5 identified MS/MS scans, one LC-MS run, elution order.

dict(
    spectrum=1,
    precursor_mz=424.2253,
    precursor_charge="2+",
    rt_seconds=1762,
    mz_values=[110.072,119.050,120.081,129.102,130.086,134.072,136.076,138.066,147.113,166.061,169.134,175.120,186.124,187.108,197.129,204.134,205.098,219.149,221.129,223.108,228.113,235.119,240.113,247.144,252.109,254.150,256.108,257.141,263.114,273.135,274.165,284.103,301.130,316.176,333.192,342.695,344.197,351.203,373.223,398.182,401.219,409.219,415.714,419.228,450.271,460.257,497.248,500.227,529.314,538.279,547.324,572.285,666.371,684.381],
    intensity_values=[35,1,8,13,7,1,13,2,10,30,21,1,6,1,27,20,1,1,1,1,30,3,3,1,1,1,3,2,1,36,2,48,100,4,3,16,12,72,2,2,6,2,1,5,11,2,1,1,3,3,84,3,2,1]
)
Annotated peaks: imm(H) (110.07); imm(F) (120.08); y(1)-H2O (129.10); y(1)-NH3 (130.09); imm(Y) (136.08); y(1) (147.11); int PV-CO (169.13); y(2)-H2O (186.12); y(2)-NH3 (187.11); int PV (197.13); y(2) (204.13); int FG (205.10); int VF-CO (219.15); int HP (235.12); int VF (247.14); a(2) (273.14); y(5)^2 (274.17); b(2) (301.13); y(3)-H2O (333.19); y(6)^2 (342.70); int PVF (344.20); y(3) (351.20); b(3) (398.18); int PVFG (401.22); parent-NH3^2 (415.71); y(4) (450.27); b(4) (497.25); y(5) (547.32); y(6) (684.38)
Proposed peptides:
  YHPVFGK	99%

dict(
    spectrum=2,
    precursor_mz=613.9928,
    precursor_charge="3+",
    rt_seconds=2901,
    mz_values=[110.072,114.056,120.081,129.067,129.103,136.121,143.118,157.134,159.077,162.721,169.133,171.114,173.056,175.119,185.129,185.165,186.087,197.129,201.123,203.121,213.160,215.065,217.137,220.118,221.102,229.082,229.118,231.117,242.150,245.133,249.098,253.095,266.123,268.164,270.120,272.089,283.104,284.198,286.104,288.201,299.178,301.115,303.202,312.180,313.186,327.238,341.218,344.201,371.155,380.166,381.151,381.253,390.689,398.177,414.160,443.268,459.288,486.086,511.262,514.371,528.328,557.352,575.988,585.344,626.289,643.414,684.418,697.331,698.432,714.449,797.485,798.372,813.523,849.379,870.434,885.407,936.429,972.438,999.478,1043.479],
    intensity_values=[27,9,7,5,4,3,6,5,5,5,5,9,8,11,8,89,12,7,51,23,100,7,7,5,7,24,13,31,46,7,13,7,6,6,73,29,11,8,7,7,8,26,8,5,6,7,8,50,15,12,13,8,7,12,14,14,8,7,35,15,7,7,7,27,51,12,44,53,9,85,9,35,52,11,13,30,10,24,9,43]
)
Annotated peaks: imm(H) (110.07); int AG (129.07); int GL-CO (143.12); int LA-CO (157.13); int AS (159.08); int GL (171.11); int LA (185.13); a(2) (185.17); int DI-CO (201.12); int MV-CO (203.12); b(2) (213.16); int LM-CO (217.14); int DI (229.12); int MV (231.12); int IQ (242.15); int LM (245.13); y(2)-NH3 (253.10); int QH (266.12); y(2) (270.12); int VLA (284.20); int AGLA (313.19); int VLAG (341.22); b(3) (344.20); y(3)-H2O (380.17); y(3)-NH3 (381.15); y(7)-H2O^2 (390.69); y(3) (398.18); b(4) (443.27); y(4) (511.26); y(5) (626.29); b(7) (684.42); y(6) (697.33); y(7) (798.37); y(8) (885.41); y(9) (972.44); y(10) (1043.48)
Proposed peptides:
  VLMVLAGLASSTADIQHN	99%

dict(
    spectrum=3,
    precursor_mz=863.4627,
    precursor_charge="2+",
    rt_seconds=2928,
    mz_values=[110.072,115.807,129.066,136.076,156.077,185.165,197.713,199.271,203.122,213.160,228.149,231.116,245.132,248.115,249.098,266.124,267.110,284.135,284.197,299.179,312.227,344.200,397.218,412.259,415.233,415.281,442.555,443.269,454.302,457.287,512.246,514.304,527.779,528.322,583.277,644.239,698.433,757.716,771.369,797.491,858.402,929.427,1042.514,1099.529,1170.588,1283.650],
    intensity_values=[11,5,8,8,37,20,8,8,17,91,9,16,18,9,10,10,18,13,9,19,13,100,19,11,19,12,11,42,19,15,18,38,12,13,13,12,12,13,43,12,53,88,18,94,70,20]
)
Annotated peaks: imm(H) (110.07); int AG (129.07); y(1) (156.08); a(2) (185.17); int MV-CO (203.12); b(2) (213.16); int MV (231.12); int LM (245.13); y(2)-H2O (266.12); y(2)-NH3 (267.11); y(2) (284.14); int VLA (284.20); b(3) (344.20); y(3) (397.22); int MVLA (415.23); b(4) (443.27); y(4) (512.25); y(5) (583.28); y(7) (771.37); b(8) (797.49); y(8) (858.40); y(9) (929.43); y(10) (1042.51); y(11) (1099.53); y(12) (1170.59); y(13) (1283.65)
Proposed peptides:
  VLMVLAGLASSTADIQH	99%

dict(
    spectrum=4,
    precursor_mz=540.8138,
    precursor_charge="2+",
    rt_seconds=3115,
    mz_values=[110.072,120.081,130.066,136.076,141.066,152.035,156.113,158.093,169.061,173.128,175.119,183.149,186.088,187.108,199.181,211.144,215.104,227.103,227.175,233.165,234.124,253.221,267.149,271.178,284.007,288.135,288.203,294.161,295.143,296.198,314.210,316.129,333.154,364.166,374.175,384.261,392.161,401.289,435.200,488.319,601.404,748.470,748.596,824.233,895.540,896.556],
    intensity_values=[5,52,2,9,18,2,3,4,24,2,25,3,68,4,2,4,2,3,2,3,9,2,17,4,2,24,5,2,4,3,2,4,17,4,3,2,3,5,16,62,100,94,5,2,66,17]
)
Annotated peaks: imm(F) (120.08); a(2) (158.09); b(2)-NH3 (169.06); y(1) (175.12); b(2) (186.09); int LI-CO (199.18); int LI (227.18); int FF-CO (267.15); y(2)-NH3 (271.18); y(2) (288.20); int FF (295.14); int LSL-H2O (296.20); int LSL (314.21); b(3)-NH3 (316.13); b(3) (333.15); y(3)-NH3 (384.26); y(3) (401.29); y(4) (488.32); y(5) (601.40); y(6) (748.47); y(7) (895.54)
Proposed peptides:
  ANFFLSLIR	99%

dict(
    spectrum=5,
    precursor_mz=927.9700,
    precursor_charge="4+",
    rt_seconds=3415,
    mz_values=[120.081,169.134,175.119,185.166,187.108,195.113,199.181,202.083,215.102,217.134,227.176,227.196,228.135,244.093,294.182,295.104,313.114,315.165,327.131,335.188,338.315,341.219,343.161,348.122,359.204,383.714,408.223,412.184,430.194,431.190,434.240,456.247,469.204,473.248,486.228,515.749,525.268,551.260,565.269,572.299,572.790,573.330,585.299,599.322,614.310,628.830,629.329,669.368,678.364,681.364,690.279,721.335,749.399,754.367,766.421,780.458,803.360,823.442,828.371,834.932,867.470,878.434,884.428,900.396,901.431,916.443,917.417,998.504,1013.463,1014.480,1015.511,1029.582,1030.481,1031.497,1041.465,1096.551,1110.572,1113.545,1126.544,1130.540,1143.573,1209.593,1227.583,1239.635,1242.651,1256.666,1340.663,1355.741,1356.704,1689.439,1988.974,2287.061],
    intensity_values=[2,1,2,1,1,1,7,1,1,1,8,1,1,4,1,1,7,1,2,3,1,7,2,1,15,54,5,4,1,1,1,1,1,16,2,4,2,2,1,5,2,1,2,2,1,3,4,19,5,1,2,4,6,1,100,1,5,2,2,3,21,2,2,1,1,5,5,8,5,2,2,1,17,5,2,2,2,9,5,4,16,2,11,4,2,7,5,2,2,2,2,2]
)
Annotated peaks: imm(F) (120.08); y(1) (175.12); int SV (187.11); int PP (195.11); a(2) (199.18); int NS (202.08); int VD (215.10); b(2) (227.18); int LN (228.14); int DQ (244.09); int PPV (294.18); int QSV (315.17); int NPD (327.13); y(6)^2 (335.19); b(3) (341.22); int VDQ (343.16); int DMT (348.12); y(3) (359.20); y(7)^2 (383.71); int PPVN (408.22); int VDQS (430.19); y(8)^2 (434.24); int LVDQ (456.25); y(4) (473.25); y(6) (669.37); int PDNSFE (690.28); y(7)-NH3 (749.40); b(7) (754.37); y(7) (766.42); y(8) (867.47); y(9) (998.50); b(9)-NH3 (1013.46); b(9) (1030.48); y(10) (1113.55); b(10)-NH3 (1126.54); b(10) (1143.57); y(11) (1227.58); b(11)-NH3 (1239.64); b(11) (1256.67); y(12) (1340.66)
Proposed peptides:
  ILNPDNSFEILVDQSVVNSGNLLNDMTPPVNPSR	99%

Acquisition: Sampled organism(s): Homo sapiens. Fragmentation was done with HCD.